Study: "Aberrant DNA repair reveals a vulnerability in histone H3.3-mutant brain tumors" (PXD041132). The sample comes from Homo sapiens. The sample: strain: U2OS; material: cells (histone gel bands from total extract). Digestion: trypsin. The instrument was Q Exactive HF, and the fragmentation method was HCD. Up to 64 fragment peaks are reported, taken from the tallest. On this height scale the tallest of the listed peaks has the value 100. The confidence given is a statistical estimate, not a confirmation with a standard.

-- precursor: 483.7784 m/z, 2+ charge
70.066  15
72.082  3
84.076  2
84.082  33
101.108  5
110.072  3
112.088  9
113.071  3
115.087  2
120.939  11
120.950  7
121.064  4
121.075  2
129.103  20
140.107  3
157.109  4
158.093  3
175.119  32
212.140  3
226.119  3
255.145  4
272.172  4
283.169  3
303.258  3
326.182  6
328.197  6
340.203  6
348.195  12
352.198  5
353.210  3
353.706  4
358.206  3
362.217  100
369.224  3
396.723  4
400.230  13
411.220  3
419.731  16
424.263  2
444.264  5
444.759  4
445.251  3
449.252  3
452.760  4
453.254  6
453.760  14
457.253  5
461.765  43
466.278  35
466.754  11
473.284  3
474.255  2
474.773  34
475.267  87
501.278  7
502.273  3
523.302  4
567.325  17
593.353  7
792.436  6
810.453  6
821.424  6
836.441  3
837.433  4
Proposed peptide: KDRTPPPR (99%)
Modified residues: none
Calculated monoisotopic mass: 965.5407 Da
Matched intensity: 68%
Measured neutral mass: 965.542 Da
Stretches of unproven order: none
What each peak is:
  70.066 P immonium
  84.082 K-17 immonium
  101.108 a1
  112.088 R-17 immonium
  157.109 y1-18
  158.093 y1-17
  175.119 y1
  226.119 b2-18
  255.145 y2-17
  272.172 y2
  348.195 b6^2+
  352.198 y3-17
  353.210 y6-18^2+
  353.706 y6-17^2+
  362.217 y6^2+
  369.224 y3
  396.723 b7^2+
  400.230 b3
  411.220 y7-17^2+
  419.731 y7^2+
  449.252 y4-17
  466.278 y4
  473.284 a4
  474.773 precursor-18^2+
  475.267 precursor-17^2+
  501.278 b4
  567.325 y5
  792.436 b7
  821.424 y7-17